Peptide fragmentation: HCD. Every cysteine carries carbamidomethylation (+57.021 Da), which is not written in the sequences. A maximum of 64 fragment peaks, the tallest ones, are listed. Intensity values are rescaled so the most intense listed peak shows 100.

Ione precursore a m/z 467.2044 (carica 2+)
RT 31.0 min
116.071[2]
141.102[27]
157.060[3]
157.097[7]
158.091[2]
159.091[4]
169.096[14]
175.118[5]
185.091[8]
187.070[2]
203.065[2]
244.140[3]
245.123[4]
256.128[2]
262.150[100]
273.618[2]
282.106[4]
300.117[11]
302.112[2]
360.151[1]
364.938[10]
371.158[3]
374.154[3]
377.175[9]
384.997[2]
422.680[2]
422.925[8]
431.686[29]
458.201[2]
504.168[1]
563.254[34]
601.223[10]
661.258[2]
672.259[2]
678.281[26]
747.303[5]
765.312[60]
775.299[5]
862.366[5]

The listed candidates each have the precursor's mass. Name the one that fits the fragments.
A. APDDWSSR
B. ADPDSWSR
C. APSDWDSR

Answer: C

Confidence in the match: firm, 99%
Peak annotations:
  141.102 a2
  157.097 int. PS-CO
  158.091 y1-NH3
  159.091 imm W
  169.096 b2
  175.118 y1
  185.091 int. PS
  203.065 int. SD
  244.140 y2-H2O
  245.123 y2-NH3
  256.128 b3
  262.150 y2
  273.618 y4-NH3++
  282.106 int. PSD-H2O
  300.117 int. PSD
  302.112 int. DW
  360.151 y3-NH3
  371.158 b4
  374.154 y6-H2O++
  377.175 y3
  422.680 y7-H2O++
  431.686 y7++
  458.201 parent-H2O++
  504.168 int. SDWD
  563.254 y4
  601.223 int. PSDWD
  661.258 y5-NH3
  672.259 b6
  678.281 y5
  747.303 y6-H2O
  765.312 y6
  862.366 y7